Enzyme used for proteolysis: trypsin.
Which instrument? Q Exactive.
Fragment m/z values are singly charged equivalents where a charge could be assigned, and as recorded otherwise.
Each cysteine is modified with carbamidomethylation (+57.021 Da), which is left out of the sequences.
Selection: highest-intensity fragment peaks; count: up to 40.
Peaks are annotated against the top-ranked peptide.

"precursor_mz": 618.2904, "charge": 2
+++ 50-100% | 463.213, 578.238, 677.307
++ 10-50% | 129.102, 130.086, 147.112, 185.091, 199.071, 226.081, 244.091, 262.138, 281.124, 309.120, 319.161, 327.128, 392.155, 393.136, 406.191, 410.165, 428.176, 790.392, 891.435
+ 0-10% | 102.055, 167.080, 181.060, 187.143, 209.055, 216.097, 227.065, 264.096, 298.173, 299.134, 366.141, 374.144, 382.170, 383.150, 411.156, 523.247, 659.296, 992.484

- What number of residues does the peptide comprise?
  It contains 12 residues.

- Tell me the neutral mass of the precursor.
  1234.566 Da, found by subtracting 1.00728 from the m/z and multiplying the difference by 2.

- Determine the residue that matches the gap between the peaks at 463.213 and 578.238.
  It works out to 115.025, which fits aspartate (D) (residue mass 115.027).

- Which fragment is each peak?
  {"y1 +K": 147.112, "y2 +D": 262.138, "y3 +G": 319.161, "y4 +S": 406.191, "y5 +G": 463.213, "y6 +D": 578.238, "y7 +V": 677.307, "y8 +I": 790.392, "y9 +T": 891.435, "y10 +T": 992.484, "b2 +EN": 244.091, "y1-H2O": 129.102, "y1-NH3": 130.086, "y7-H2O": 659.296, "b2-H2O": 226.081, "b2-NH3": 227.065, "b3-H2O": 327.128, "b4-H2O": 428.176, "a1": 102.055, "a2": 216.097}

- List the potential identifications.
  1) ENTTIVDGSGDK | very high

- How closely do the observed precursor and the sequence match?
  Calc. m/z 618.2911, error -1.2 ppm.

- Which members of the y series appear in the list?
  y1, y2, y3, y4, y5, y6, y7, y8, y9 and y10.

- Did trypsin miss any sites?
  Zero.